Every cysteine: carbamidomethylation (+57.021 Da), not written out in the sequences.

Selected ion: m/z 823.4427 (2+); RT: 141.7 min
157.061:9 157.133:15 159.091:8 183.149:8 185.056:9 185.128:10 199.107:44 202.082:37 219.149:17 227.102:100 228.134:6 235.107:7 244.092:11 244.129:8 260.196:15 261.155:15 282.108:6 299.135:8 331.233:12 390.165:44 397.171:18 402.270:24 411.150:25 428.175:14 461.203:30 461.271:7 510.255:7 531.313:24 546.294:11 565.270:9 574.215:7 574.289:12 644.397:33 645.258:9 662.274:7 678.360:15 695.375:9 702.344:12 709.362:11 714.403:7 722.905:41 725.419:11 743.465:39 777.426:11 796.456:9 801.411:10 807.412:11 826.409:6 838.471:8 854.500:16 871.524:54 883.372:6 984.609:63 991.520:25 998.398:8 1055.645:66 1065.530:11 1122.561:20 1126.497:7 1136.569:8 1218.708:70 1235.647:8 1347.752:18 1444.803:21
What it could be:
1) SNPEYALQVLEAALK (0.99)
Modified residues: none
Elemental formula: C74H120N18O24
Calculated mass: 1644.8723 Da
Bond coverage: 12 of 14
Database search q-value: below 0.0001
Protein match: (R)-citramalate synthase (cimA, O66682)
Protein positions: 154-168
Precursor neutral mass: 1644.871 Da
Order taken from the database: S1-N2, L14-K15
Fragment annotation: 185.056 b(2)-NH3, 199.107 int(PE-CO), 202.082 b(2), 227.102 int(PE), 228.134 int(QV), 235.107 int(YA), 260.196 y(2), 282.108 b(3)-NH3, 299.135 b(3), 331.233 y(3), 390.165 int(PEY), 402.270 y(4), 411.150 b(4)-NH3, 428.175 b(4), 461.203 int(PEYA), 531.313 y(5), 574.215 b(5)-NH3, 574.289 int(PEYAL), 644.397 y(6), 662.274 b(6), 702.344 int(PEYALQ), 722.905 y(13)²⁺, 743.465 y(7), 854.500 y(8)-NH3, 871.524 y(8), 984.609 y(9), 1055.645 y(10), 1218.708 y(11), 1347.752 y(12), 1444.803 y(13)
Probably co-isolated: ALGDAHIVVDMIVQNVSHEGYTDMSFTVNK (4+, m/z 823.40): 185.128 b(2), 261.155 y(2), 461.271 y(4), 565.270 b(6), 678.360 b(7), 695.375 y(6), 777.426 b(8), 826.409 y(7), 991.520 b(10), 1122.561 b(11), 1235.647 b(12)

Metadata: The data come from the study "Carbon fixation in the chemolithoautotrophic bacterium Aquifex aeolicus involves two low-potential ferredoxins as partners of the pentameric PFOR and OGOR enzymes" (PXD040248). Derived from Aquifex aeolicus. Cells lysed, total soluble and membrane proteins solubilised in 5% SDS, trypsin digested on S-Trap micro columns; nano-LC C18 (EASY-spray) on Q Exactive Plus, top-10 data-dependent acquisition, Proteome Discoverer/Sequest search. Sample details: strain: VF5; material: cells; medium: SME mineral medium with thiosulfate under H2/CO2; time: late exponential phase; extract: total protein extract (5% SDS), S-Trap digestion. Protease used: trypsin. The fragmentation method was HCD.